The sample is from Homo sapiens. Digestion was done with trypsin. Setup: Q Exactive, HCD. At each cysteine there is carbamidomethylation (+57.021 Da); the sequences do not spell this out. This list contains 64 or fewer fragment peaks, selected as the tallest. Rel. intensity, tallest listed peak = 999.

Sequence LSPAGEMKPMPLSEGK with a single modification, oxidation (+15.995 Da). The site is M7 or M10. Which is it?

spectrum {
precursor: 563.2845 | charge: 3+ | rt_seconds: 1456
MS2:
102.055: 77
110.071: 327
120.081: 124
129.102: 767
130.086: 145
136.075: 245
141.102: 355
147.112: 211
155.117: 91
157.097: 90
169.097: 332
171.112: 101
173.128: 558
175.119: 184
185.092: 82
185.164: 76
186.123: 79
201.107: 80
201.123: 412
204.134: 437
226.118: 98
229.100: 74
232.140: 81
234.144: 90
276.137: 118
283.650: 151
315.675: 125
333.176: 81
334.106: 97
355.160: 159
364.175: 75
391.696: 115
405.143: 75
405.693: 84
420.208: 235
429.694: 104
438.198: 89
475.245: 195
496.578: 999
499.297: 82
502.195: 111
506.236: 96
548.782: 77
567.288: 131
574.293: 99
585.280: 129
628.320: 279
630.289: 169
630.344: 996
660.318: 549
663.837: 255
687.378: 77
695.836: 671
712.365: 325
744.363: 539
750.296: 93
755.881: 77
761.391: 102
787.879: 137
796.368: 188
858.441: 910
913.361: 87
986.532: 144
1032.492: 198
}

Ion(s) y7 at 761.391, y8 at 858.441 and y9 at 986.532: match for M7, no match for M10. The location is M7: LSPAGEM(ox)KPMPLSEGK.

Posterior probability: 99%
Peak identities: 147.11: y1; 204.13: y2; 333.18: y3; 420.21: y4; 630.34: y6; 315.68: y6²⁺; 761.39: y7; 858.44: y8; 986.53: y9; 567.29: y10²⁺; 660.32: y12²⁺; 695.84: y13²⁺; 744.36: y14²⁺; 496.58: y14³⁺; 787.88: y15²⁺; 201.12: b2; 129.10: y1-H2O; 130.09: y1-NH3; 186.12: y2-H2O; 628.32: y12-CH4SO²⁺; 663.84: y13-CH4SO²⁺; 712.37: y14-CH4SO²⁺; 755.88: y15-CH4SO²⁺; 173.13: a2; 141.10: int(PA-CO); 157.10: int(SP-CO); 169.10: int(PA); 185.09: int(SP); 201.11: int(PM-CO); 226.12: int(PAG); 229.10: int(PM); 276.14: int(M(ox)K); 334.11: int(GEM(ox)); 355.16: int(PAGE); 405.14: int(AGEM(ox)); 502.20: int(PAGEM(ox)); 630.29: int(PAGEM(ox)K); 102.06: imm(E)